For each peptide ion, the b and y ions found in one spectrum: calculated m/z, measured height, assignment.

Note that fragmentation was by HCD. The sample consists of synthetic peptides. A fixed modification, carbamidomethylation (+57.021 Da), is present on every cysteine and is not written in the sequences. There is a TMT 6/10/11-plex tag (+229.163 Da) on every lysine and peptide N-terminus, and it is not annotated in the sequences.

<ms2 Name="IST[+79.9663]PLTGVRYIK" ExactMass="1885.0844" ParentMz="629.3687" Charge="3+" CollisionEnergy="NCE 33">
<mass>343.254 376.276 430.286 454.300 482.811 489.360 533.335 611.300 617.842 638.403 652.423</mass>
<relInt>70 80 20 10 70 30 70 30 10 1000 40</relInt>
<ion>"b1" "y1" "b2" "y5^2+" "y6^2+" "y2" "y7^2+" "b3" "b9^2+" "y9^2+" "y3"</ion>
</ms2>

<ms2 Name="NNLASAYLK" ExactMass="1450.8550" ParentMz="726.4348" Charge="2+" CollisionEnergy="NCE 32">
<mass>344.213 376.276 458.256 489.360 571.340 642.377 652.423 723.460 729.409 800.446 810.492 881.529 963.510 994.613 1076.594 1108.656</mass>
<relInt>560 1000 820 570 860 760 580 420 470 620 810 840 590 260 380 270</relInt>
<ion>"b1" "y1" "b2" "y2" "b3" "b4" "y3" "y4" "b5" "b6" "y5" "y6" "b7" "y7" "b8" "y8"</ion>
</ms2>

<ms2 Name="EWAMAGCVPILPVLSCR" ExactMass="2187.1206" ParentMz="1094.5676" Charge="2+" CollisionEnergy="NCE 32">
<mass>175.119 335.150 359.213 422.182 535.266 545.292 616.329 731.387 747.370 818.407 844.471 875.428 957.555 1035.459 1054.608 1134.527 1153.676 1231.580 1313.707 1344.664 1370.728 1441.765 1457.748 1572.806 1643.843 1829.922</mass>
<relInt>130 60 730 140 140 480 720 750 700 480 220 190 30 460 1000 650 170 30 100 100 330 250 120 110 90 40</relInt>
<ion>"y1" "y2" "b1" "y3" "y4" "b2" "b3" "y6" "b4" "b5" "y7" "b6" "y8" "b7" "y9" "b8" "y10" "b9" "y11" "b10" "y12" "y13" "b11" "y14" "y15" "y16"</ion>
</ms2>

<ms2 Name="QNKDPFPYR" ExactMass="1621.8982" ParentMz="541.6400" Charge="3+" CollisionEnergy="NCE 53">
<mass>120.081 175.119 338.182 340.182 358.229 415.268 435.235 472.272 472.782 582.303 679.356</mass>
<relInt>220 1000 60 40 370 90 340 210 490 70 670</relInt>
<ion>"Imm-F" "y1" "y2" "y5^2+" "b1" "b3^2+" "y3" "b2" "b4^2+" "y4" "y5"</ion>
</ms2>

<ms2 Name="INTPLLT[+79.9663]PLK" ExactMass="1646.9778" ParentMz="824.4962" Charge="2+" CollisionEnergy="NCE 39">
<mass>343.254 376.276 457.297 489.360 558.345 586.413 655.398 768.482 881.566</mass>
<relInt>560 660 500 80 580 1000 30 250 140</relInt>
<ion>"b1" "y1" "b2" "y2" "b3" "y3" "b4" "b5" "b6"</ion>
</ms2>

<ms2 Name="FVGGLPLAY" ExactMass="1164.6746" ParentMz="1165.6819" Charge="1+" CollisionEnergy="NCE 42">
<mass>182.081 253.118 377.239 463.255 476.307 533.328 590.350 703.434 800.487</mass>
<relInt>30 30 890 10 340 640 1000 160 10</relInt>
<ion>"y1" "y2" "b1" "y4" "b2" "b3" "b4" "b5" "b6"</ion>
</ms2>

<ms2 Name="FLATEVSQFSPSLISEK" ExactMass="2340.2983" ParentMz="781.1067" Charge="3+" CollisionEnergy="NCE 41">
<mass>376.276 377.239 490.323 505.318 561.360 592.350 662.407 705.434 791.450 818.518 890.518 905.551 977.551 1002.603 1089.635 1105.609</mass>
<relInt>720 160 280 210 260 750 270 380 1000 100 290 90 160 340 90 170</relInt>
<ion>"y1" "b1" "b2" "y2" "b3" "y3" "b4" "y4" "b5" "y5" "b6" "y6" "b7" "y7" "y8" "b8"</ion>
</ms2>